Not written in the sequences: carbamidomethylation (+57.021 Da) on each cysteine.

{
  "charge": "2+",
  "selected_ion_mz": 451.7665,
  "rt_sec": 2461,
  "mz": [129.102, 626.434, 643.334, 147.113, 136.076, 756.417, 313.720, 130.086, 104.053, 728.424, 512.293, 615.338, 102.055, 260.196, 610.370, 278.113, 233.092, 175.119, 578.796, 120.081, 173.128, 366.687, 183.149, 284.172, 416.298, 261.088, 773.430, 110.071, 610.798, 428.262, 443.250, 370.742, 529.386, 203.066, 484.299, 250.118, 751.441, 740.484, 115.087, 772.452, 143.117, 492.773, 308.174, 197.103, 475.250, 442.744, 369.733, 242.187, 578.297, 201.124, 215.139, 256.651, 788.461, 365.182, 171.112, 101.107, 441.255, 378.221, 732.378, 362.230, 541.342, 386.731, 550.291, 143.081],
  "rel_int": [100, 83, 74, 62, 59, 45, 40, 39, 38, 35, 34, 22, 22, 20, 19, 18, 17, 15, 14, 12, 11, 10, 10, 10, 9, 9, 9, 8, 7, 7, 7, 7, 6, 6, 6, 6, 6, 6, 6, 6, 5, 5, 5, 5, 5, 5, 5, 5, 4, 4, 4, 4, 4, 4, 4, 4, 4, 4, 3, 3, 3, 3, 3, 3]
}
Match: GRLNAMLK [95%]
Modifications: none; Precursor error: +1.9 ppm; Share of listed intensity explained: 49%; Bond coverage: 4 of 7; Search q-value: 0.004; Observed mass: 901.518 Da
Ions assigned:
- imm. K, 101.107
- imm. M, 104.053
- y1-H2O, 129.102
- y1-NH3, 130.086
- y1, 147.113
- b2-NH3, 197.103
- y2-H2O, 242.187
- b5++, 256.651
- y2, 260.196
- b4, 441.255
- p-NH3++, 443.250
- a5, 484.299
- b5, 512.293
- a6, 615.338
- b6, 643.334
- a7, 728.424
- b7, 756.417

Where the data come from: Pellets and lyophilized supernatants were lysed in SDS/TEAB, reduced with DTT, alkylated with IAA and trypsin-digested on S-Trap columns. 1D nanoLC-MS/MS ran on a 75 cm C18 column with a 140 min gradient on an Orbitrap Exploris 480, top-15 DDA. Protein digestion was performed with trypsin. Instrument: Orbitrap Exploris 480; fragmentation: HCD.